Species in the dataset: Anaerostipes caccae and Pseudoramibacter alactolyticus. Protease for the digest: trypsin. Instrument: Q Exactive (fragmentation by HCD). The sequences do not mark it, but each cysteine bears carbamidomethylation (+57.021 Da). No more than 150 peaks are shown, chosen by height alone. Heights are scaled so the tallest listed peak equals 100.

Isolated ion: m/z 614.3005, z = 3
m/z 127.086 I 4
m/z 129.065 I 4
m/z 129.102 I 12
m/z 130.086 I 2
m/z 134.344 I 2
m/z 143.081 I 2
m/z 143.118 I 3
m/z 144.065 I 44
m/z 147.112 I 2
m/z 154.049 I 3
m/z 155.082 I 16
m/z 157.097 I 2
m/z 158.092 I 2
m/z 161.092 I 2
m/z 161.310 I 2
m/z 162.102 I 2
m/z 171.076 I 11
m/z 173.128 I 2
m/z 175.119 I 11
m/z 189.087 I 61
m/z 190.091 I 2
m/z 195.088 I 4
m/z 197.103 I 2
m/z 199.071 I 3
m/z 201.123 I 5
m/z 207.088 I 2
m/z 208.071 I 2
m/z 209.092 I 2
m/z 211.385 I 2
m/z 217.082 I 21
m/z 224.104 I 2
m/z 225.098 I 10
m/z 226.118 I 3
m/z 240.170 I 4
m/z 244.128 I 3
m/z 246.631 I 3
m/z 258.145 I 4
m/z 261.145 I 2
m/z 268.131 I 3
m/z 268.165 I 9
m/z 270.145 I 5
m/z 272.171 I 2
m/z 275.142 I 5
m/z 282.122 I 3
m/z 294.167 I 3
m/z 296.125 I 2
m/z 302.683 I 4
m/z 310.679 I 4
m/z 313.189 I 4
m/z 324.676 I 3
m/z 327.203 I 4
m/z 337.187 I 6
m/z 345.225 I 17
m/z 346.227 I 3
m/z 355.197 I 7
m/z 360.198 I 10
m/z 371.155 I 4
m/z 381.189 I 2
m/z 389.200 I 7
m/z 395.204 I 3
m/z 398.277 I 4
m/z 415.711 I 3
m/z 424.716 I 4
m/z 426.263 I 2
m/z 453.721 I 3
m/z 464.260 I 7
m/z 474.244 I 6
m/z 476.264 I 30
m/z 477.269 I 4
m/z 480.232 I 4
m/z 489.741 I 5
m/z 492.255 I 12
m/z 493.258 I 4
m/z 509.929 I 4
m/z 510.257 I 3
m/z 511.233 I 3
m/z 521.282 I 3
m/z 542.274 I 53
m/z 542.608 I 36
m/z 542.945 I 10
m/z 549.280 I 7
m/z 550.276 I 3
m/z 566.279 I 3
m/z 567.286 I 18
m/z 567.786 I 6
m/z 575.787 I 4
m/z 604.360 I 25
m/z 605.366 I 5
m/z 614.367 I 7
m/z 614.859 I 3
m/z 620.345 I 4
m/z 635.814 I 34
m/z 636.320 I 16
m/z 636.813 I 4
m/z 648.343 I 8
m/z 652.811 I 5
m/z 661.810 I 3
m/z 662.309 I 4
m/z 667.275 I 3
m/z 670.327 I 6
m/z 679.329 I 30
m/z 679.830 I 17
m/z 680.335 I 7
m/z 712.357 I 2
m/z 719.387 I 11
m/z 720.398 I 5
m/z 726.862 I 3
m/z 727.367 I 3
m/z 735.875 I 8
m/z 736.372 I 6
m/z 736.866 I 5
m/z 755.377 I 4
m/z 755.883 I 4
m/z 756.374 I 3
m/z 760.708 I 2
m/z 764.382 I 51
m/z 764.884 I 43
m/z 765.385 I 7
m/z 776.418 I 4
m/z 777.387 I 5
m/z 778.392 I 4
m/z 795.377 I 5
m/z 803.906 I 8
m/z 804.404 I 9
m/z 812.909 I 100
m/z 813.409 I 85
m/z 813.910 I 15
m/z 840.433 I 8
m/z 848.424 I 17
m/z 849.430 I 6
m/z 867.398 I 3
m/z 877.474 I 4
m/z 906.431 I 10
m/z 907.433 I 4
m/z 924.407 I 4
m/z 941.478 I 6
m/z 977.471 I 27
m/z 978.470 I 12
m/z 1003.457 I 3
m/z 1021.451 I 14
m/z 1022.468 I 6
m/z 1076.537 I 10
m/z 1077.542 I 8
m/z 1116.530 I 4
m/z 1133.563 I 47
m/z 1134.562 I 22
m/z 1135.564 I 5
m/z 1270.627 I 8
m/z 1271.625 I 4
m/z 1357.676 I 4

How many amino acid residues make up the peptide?
Length: 17 residues.

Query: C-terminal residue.
The residue is arginine (R).

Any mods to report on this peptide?
No reportable modification.

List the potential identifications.
DTPGLSHGVEEDKMGIR - 99%

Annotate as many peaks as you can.
812.909 (y15^2+), 813.409 (y15^2+ isotope), 189.087 (a2), 542.274 (y15^3+), 764.382 (y14^2+), 1133.563 (y10), 764.884 (y14^2+ isotope), 542.608 (y15^3+ isotope), 635.814 (y11^2+), 476.264 (y4), 679.329 (y12^2+), 977.471 (y8), 604.360 (y5), 1134.562 (y10 isotope), 217.082 (b2), 567.286 (y10^2+), 848.424 (y7), 345.225 (y3), 679.830 (y12^2+ isotope), 155.082 (int PG), 636.320 (y11^2+ isotope), 813.910 (y15^2+ 2nd isotope), 129.102 (int GV-CO), 492.255 (int PGLSH), 978.470 (y8 isotope), 175.119 (y1), 719.387 (y6), 542.945 (y15^3+ 2nd isotope), 360.198 (y6^2+), 225.098 (int SH), 1076.537 (y9), 268.165 (int PGL), 804.404 (y15-NH3^2+), 803.906 (y15-H2O^2+), 1270.627 (y11), 735.875 (y13^2+), 1077.542 (y9 isotope), 680.335 (y12^2+ 2nd isotope), 549.280 (int PGLSHG), 355.197 (int PGLS), 765.385 (y14^2+ 2nd isotope), 736.372 (y13^2+ isotope), 567.786 (y10^2+ isotope), 849.430 (y7 isotope), 670.327 (y12-H2O^2+), 201.123 (int LS), 1135.564 (y10 2nd isotope), 605.366 (y5 isotope), 755.377 (y14-H2O^2+), 258.145 (int GLS), 1116.530 (y10-NH3), 480.232 (y8-H2O^2+), 477.269 (y4 isotope), 302.683 (y5^2+), 1271.625 (y11 isotope), 127.086 (int PG-CO), 424.716 (y7^2+), 755.883 (y14-H2O^2+ isotope), 371.155 (b4), 493.258 (int PGLSH isotope), 195.088 (int HG), 395.204 (int GLSH), 282.122 (int SHG), 415.711 (y7-H2O^2+), 199.071 (b2-H2O), 727.367 (y13-H2O^2+ isotope), 726.862 (y13-H2O^2+), 244.128 (int DK), 346.227 (y3 isotope), 294.167 (y5-NH3^2+), 381.189 (int SHGV), 173.128 (int LS-CO), 207.088 (int SH-H2O), 296.125 (b3-H2O), 157.097 (int GV), 197.103 (int SH-CO), 190.091 (a2 isotope), 158.092 (y1-NH3)